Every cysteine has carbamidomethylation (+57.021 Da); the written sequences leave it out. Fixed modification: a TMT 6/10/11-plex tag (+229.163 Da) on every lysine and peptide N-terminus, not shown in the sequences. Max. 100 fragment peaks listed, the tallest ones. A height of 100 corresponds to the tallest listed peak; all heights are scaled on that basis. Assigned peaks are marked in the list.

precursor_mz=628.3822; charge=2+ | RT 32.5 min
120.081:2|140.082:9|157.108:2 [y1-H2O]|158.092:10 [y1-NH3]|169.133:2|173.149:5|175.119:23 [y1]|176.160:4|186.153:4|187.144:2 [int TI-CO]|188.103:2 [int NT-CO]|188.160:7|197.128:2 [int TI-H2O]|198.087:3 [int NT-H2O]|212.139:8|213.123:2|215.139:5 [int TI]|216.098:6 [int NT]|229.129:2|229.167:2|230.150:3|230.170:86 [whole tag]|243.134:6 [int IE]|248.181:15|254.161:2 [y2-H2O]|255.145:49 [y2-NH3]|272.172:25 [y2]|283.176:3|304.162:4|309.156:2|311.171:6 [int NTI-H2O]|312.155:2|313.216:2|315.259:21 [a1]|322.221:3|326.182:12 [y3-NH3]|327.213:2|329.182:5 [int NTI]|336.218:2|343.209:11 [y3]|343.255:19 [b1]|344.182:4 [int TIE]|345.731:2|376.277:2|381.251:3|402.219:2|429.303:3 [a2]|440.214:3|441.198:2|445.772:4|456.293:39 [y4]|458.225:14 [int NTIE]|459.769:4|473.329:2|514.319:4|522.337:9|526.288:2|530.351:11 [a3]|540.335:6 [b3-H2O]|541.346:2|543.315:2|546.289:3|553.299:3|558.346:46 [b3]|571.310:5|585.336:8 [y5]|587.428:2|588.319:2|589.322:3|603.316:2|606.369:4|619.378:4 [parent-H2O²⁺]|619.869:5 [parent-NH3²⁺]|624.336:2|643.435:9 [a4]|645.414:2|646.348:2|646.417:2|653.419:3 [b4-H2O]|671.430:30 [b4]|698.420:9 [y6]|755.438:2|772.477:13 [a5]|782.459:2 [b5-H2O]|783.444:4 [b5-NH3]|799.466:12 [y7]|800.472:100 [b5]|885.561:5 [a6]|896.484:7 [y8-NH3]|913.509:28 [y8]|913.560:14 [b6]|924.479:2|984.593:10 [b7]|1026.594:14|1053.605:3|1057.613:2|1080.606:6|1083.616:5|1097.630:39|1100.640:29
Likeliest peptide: INTIEIAPR (0.99)
Calculated monoisotopic mass: 1254.7499 Da
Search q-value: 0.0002
Residues the ladder does not order: none

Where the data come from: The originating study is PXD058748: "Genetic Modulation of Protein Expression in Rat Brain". Organism(s): Rattus norvegicus. Recorded for this sample: material: whole brain. The sample was digested using trypsin. Fragmentation by HCD; spectra measured on Orbitrap Fusion.